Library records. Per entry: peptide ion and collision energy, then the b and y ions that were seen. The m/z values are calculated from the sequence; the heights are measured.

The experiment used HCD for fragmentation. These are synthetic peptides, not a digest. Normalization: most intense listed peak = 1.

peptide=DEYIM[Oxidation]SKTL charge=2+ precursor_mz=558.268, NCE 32
• Mz 984.434 Int 0.07 [b8]
• Mz 871.459 Int 0.27 [y7]
• Mz 755.292 Int 0.02 [b6]
• Mz 708.396 Int 0.39 [y6]
• Mz 668.260 Int 0.03 [b5]
• Mz 595.312 Int 0.70 [y5]
• Mz 521.224 Int 0.09 [b4]
• Mz 448.277 Int 0.23 [y4]
• Mz 436.233 Int 0.09 [y7(2+)]
• Mz 408.140 Int 0.37 [b3]
• Mz 361.245 Int 0.13 [y3]
• Mz 354.702 Int 0.09 [y6(2+)]
• Mz 245.077 Int 1.00 [b2]
• Mz 233.150 Int 0.20 [y2]
• Mz 132.102 Int 0.16 [y1]

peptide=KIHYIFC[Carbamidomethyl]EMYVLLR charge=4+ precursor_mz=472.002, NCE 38
• Mz 1222.575 Int 0.03 [b9]
• Mz 1091.534 Int 0.12 [b8]
• Mz 962.492 Int 0.06 [b7]
• Mz 923.502 Int 0.01 [y7]
• Mz 802.461 Int 0.11 [b6]
• Mz 794.459 Int 0.04 [y6]
• Mz 672.346 Int 0.01 [y10(2+)]
• Mz 663.419 Int 0.56 [y5]
• Mz 655.393 Int 0.12 [b5]
• Mz 611.791 Int 0.02 [b9(2+)]
• Mz 546.271 Int 0.13 [b8(2+)]
• Mz 542.309 Int 0.11 [b4]
• Mz 500.355 Int 0.85 [y4]
• Mz 481.749 Int 0.15 [b7(2+)]
• Mz 401.734 Int 0.10 [b6(2+)]
• Mz 401.287 Int 1.00 [y3]
• Mz 379.245 Int 0.09 [b3]
• Mz 328.200 Int 0.03 [b5(2+)]
• Mz 288.203 Int 0.35 [y2]
• Mz 250.681 Int 0.01 [y4(2+)]
• Mz 242.186 Int 0.02 [b2]
• Mz 201.147 Int 0.02 [y3(2+)]
• Mz 175.119 Int 0.53 [y1]
• Mz 127.087 Int 0.01 [b3(3+)]

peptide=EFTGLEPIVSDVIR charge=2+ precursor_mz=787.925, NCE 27
• Mz 1298.731 Int 0.06 [y12]
• Mz 1197.684 Int 0.11 [y11]
• Mz 1140.662 Int 0.04 [y10]
• Mz 1027.578 Int 0.30 [y9]
• Mz 986.519 Int 0.01 [b9]
• Mz 898.536 Int 1.00 [y8]
• Mz 887.451 Int 0.01 [b8]
• Mz 801.483 Int 0.02 [y7]
• Mz 723.404 Int 0.01 [y13(2+)]
• Mz 688.399 Int 0.07 [y6]
• Mz 677.314 Int 0.10 [b6]
• Mz 649.869 Int 0.04 [y12(2+)]
• Mz 589.330 Int 0.09 [y5]
• Mz 548.271 Int 0.08 [b5]
• Mz 514.293 Int 0.01 [y9(2+)]
• Mz 449.771 Int 0.06 [y8(2+)]
• Mz 435.187 Int 0.03 [b4]
• Mz 387.271 Int 0.02 [y3]
• Mz 378.166 Int 0.03 [b3]
• Mz 288.203 Int 0.01 [y2]
• Mz 277.118 Int 0.05 [b2]
• Mz 175.119 Int 0.02 [y1]

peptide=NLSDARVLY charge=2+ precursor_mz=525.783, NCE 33
• Mz 936.515 Int 0.03 [y8]
• Mz 869.484 Int 0.04 [b8]
• Mz 823.431 Int 1.00 [y7]
• Mz 756.400 Int 0.06 [b7]
• Mz 736.399 Int 0.21 [y6]
• Mz 657.331 Int 0.03 [b6]
• Mz 621.372 Int 0.49 [y5]
• Mz 550.335 Int 0.02 [y4]
• Mz 435.246 Int 0.01 [b8(2+)]
• Mz 378.704 Int 0.02 [b7(2+)]
• Mz 329.169 Int 0.01 [b6(2+)]
• Mz 315.166 Int 0.02 [b3]
• Mz 295.165 Int 0.03 [y2]
• Mz 228.134 Int 0.15 [b2]
• Mz 182.081 Int 0.10 [y1]

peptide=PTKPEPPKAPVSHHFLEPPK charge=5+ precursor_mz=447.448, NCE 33
• Mz 867.472 Int 0.09 [y7]
• Mz 747.404 Int 0.03 [b7]
• Mz 730.413 Int 0.11 [y6]
• Mz 683.878 Int 0.12 [b13(2+)]
• Mz 650.351 Int 0.06 [b6]
• Mz 644.346 Int 0.16 [y11(2+)]
• Mz 595.819 Int 0.09 [y10(2+)]
• Mz 588.658 Int 0.05 [b16(3+)]
• Mz 583.345 Int 0.05 [y5]
• Mz 560.979 Int 0.10 [y15(3+)]
• Mz 553.298 Int 0.11 [b5]
• Mz 550.963 Int 0.07 [b15(3+)]
• Mz 546.285 Int 0.15 [y9(2+)]
• Mz 502.769 Int 0.04 [y8(2+)]
• Mz 501.940 Int 0.12 [b14(3+)]
• Mz 473.771 Int 0.12 [b9(2+)]
• Mz 470.261 Int 0.06 [y4]
• Mz 456.254 Int 0.08 [b13(3+)]
• Mz 438.253 Int 0.16 [b8(2+)]
• Mz 434.240 Int 0.13 [y7(2+)]
• Mz 429.900 Int 0.13 [y11(3+)]
• Mz 424.255 Int 0.06 [b4]
• Mz 374.205 Int 0.13 [b7(2+)]
• Mz 348.534 Int 0.09 [b10(3+)]
• Mz 341.218 Int 1.00 [y3]
• Mz 327.203 Int 0.11 [b3]
• Mz 325.679 Int 0.14 [b6(2+)]
• Mz 316.183 Int 0.13 [b9(3+)]
• Mz 277.153 Int 0.02 [b5(2+)]
• Mz 244.166 Int 0.38 [y2]
• Mz 199.108 Int 0.19 [b2]
• Mz 171.113 Int 0.15 [y3(2+)]
• Mz 147.113 Int 0.18 [y1]